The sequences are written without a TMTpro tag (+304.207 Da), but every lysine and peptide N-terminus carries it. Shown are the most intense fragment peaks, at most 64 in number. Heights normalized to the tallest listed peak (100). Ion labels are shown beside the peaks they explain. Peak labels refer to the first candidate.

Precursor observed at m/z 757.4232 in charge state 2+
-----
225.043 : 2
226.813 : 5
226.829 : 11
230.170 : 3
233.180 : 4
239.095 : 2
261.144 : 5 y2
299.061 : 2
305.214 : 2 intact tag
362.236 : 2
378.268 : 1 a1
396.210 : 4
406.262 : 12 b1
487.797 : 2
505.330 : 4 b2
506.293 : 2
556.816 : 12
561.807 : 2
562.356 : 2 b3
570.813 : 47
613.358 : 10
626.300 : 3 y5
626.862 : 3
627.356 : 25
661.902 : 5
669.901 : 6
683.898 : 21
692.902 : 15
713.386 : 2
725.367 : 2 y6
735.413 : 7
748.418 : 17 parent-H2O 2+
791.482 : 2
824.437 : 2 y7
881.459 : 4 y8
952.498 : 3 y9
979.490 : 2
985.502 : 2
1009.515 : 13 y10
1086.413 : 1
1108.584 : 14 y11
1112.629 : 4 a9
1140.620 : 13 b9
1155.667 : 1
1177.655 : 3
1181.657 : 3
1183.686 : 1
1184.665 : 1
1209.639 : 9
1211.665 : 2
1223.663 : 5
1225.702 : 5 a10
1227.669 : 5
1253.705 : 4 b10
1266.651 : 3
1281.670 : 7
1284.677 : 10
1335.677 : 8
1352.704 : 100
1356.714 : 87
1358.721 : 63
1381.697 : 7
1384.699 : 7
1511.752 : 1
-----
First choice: TVGAGVVTEILE with a sodium ion in place of a proton (+21.982 Da) (unlocalised)
ID confidence: 0.90
Other possibilities: none

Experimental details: Proteins were proteolysed with trypsin. Instrument | Orbitrap Fusion Lumos.